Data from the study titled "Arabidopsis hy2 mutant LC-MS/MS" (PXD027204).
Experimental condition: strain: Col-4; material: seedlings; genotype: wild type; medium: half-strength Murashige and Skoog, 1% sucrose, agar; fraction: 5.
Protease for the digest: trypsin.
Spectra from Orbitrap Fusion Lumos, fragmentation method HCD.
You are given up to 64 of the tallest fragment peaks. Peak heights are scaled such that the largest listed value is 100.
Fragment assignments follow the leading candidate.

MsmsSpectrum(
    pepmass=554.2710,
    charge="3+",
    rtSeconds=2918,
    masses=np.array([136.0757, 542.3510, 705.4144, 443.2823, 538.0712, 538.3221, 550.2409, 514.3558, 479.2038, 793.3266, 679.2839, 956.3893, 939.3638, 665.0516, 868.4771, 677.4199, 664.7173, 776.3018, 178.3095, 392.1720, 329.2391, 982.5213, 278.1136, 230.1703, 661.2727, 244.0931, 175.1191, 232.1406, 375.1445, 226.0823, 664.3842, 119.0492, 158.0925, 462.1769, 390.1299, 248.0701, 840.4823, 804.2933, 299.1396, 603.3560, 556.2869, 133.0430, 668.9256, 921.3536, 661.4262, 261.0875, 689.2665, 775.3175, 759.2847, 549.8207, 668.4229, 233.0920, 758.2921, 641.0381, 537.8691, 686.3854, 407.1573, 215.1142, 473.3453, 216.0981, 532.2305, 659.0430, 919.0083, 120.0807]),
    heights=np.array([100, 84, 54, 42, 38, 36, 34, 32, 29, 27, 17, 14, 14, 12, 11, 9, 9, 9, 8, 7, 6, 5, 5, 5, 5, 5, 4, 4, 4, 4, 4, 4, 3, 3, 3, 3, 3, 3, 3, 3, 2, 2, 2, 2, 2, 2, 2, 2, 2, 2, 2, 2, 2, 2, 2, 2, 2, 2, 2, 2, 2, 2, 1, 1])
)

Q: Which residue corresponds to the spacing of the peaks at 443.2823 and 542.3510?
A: Peak-to-peak difference 99.0687; matches valine (V), residue mass 99.0684.

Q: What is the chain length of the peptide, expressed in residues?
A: The peptide has 12 residues.

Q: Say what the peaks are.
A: y1 +R 175.1191; y2 +G 232.1406; y3 +C(+57.02) 392.1720; y4 +S 479.2038; y5 +A 550.2409; y6 +E 679.2839; y7 +N 793.3266; y8 +Y 956.3893; b1 +(+229.16)-V 329.2391; b2 +N 443.2823; b3 +V 542.3510; b4 +Y 705.4144; b5 +Y 868.4771; b6 +N 982.5213; y1-NH3 158.0925; y2-NH3 215.1142; y3-NH3 375.1445; y4-NH3 462.1769; y5-H2O 532.2305; y6-H2O 661.2727; y7-H2O 775.3175; y7-NH3 776.3018; y8-NH3 939.3638; a3 514.3558; a4 677.4199; a5 840.4823; int NE-CO 216.0981; int NE-H2O 226.0823; int NE 244.0931; int SC(+57.02) 248.0701; int YN 278.1136; int YNE 407.1573; immonium C(cam) 133.0430; immonium Y 136.0757; tag ion 230.1703

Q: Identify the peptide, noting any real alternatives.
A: (+229.16)-VNVYYNEASC(+57.02)GR [firm, 99%]